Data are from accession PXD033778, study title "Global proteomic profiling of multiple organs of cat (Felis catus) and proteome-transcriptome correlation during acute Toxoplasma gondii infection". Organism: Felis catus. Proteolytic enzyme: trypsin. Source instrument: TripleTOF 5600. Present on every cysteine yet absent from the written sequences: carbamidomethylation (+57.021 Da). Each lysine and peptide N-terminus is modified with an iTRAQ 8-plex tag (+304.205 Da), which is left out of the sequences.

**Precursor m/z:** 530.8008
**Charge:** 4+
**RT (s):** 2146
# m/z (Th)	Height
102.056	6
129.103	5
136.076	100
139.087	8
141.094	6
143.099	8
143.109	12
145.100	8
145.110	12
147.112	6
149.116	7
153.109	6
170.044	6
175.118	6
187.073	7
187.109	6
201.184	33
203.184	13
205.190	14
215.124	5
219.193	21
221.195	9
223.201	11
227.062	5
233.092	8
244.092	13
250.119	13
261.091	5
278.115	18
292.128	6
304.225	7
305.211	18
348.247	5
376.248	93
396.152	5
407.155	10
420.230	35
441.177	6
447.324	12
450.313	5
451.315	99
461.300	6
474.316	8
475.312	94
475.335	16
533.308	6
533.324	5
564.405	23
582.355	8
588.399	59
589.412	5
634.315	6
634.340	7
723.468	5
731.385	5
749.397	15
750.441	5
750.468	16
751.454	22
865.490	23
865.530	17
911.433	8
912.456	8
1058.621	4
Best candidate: AVLYNYQDVGELK
Chance of being right: 99%
Runners-up: none in contention
Modifications: only the fixed ones; Matched intensity: 58%; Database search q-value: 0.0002; Source protein: Complement C3 (C3, A0ABI8ASK7); Taxon: Felis catus; Order not shown by the fragments: N5-V9, G10-E11
Assignments: y1 = 451.315; y2 = 564.405; y4 = 750.468; b1 = 376.248; b2 = 475.312; b3 = 588.399; b4 = 751.454; a2 = 447.324; a4 = 723.468; int. QD = 244.092; int. YN-CO = 250.119; int. YN = 278.115; int. YQ = 292.128; int. YQD = 407.155; int. YNY = 441.177; imm(Y) = 136.076; tag ion = 305.211